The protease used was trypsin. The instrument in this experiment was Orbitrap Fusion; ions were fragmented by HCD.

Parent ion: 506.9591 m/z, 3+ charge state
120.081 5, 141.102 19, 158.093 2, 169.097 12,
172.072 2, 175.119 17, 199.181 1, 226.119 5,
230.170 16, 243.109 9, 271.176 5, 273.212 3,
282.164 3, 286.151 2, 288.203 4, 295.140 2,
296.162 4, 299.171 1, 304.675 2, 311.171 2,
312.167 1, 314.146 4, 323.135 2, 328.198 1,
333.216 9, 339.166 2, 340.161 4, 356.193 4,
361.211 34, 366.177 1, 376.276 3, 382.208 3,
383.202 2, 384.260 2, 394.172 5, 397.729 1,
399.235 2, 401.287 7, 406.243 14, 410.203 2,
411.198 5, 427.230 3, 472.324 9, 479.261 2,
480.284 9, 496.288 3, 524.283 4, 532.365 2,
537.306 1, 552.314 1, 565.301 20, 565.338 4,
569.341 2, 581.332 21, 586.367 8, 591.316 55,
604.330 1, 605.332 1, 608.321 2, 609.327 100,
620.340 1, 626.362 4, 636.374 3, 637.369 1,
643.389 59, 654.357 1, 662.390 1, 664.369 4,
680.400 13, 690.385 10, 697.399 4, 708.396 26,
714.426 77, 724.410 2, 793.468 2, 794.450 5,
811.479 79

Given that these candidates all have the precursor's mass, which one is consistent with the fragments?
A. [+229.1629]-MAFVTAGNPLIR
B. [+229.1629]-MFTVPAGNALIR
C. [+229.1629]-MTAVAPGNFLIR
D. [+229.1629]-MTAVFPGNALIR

B
Matched b and y ions stand at 4 for A, 12 for B, 5 for C and 7 for D.

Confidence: very high, 99%
Annotation: 120.08 = imm(F); 141.10 = int PA-CO; 158.09 = y_1-NH3; 169.10 = int PA; 172.07 = int GN; 175.12 = y_1; 226.12 = int PAG; 230.17 = whole tag; 243.11 = int AGN; 271.18 = y_2-NH3; 288.20 = y_2; 299.17 = int NAL; 314.15 = int AGNA; 333.22 = a_1; 340.16 = int PAGN; 356.19 = int GNAL; 361.21 = b_1; 384.26 = y_3-NH3; 397.73 = y_8-NH3++; 401.29 = y_3; 406.24 = y_8++; 411.20 = int PAGNA; 472.32 = y_4; 480.28 = a_2; 524.28 = int PAGNAL; 569.34 = y_5-NH3; 581.33 = a_3; 586.37 = y_5; 591.32 = b_3-H2O; 609.33 = b_3; 626.36 = y_6-NH3; 643.39 = y_6; 680.40 = a_4; 690.39 = b_4-H2O; 697.40 = y_7-NH3; 708.40 = b_4; 714.43 = y_7; 794.45 = y_8-NH3; 811.48 = y_8